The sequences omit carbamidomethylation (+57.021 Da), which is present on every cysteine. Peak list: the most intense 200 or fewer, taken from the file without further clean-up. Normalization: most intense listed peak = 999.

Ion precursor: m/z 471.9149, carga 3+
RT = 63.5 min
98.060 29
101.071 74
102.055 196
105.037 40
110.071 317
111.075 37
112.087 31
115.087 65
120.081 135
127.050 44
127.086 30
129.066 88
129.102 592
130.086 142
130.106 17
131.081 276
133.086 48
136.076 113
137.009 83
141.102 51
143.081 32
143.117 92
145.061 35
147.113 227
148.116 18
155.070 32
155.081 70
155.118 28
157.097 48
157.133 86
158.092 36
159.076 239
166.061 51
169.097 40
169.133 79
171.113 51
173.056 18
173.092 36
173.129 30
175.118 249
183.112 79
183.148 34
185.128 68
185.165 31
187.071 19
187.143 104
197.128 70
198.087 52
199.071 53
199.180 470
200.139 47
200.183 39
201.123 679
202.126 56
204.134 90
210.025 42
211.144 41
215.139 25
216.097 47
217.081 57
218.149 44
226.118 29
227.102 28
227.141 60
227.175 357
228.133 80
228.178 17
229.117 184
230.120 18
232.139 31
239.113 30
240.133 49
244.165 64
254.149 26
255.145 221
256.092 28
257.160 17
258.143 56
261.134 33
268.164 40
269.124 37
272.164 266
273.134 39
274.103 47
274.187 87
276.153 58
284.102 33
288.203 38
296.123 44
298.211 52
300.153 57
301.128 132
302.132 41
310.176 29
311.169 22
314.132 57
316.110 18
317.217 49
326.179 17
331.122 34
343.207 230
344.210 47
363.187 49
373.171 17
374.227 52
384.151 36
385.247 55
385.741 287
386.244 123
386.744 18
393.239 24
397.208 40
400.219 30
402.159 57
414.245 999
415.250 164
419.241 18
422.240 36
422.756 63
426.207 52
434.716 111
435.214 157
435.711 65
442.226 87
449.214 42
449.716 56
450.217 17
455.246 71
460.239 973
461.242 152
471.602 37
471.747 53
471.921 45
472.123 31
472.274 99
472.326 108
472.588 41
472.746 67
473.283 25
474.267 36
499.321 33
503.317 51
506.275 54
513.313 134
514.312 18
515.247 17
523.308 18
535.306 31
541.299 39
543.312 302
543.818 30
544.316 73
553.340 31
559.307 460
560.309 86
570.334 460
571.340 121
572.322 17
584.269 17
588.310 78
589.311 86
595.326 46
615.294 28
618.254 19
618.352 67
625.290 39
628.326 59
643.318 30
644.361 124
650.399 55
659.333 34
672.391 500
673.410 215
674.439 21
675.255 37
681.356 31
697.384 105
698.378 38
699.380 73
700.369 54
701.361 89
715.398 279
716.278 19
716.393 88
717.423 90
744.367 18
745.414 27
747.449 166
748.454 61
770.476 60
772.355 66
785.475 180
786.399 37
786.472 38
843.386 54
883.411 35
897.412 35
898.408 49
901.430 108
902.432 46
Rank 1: ILAGSADSEGVAAPR
P(correct): 99%
Theoretical neutral mass: 1412.7260 Da
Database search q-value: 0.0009
Measured neutral mass: 1412.723 Da
Assignments:
414.245 y4
199.180 a2
570.334 y6
227.175 b2
175.118 y1
343.207 y3
255.145 y2-NH3
102.055 imm. E
415.250 y4+i
513.313 y5
571.340 y6+i
901.430 b10
228.133 internal GVA
699.380 y7
628.326 b7
198.087 internal AGS-H2O
298.211 b3
240.133 internal AAP
344.210 y3+i
216.097 internal AGS
274.103 internal SAD
902.432 b10+i
200.183 a2+i
158.092 y1-NH3
883.411 b10-H2O
331.122 internal GSAD
112.087 imm. R-NH3
256.092 internal SAD-H2O
514.312 y5+i
373.171 internal SEGV
257.160 y5²⁺
228.178 b2+i
326.179 y3-NH3
Looks chimeric with: SAILVPSEK/2 at m/z 472.28, with y1 147.113, b2 159.076, y2 276.153, y3 363.187, y4 460.239, y5 559.307, y6 672.391, y7 785.475

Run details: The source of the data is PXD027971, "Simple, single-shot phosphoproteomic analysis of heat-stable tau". Organisms in this study: Macaca mulatta and Rattus norvegicus. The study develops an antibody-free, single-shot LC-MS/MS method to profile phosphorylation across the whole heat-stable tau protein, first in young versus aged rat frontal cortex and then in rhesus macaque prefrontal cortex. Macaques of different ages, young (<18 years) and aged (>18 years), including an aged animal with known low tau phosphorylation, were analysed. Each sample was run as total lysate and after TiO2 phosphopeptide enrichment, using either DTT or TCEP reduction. Conditions of this sample: material: dorsolateral prefrontal cortex; time: 19.5 years of age; age group: aged, low tau phosphorylation; extract: heat-stable fraction, total lysate (unenriched). The enzyme used for digestion was trypsin. Instrument | Q Exactive.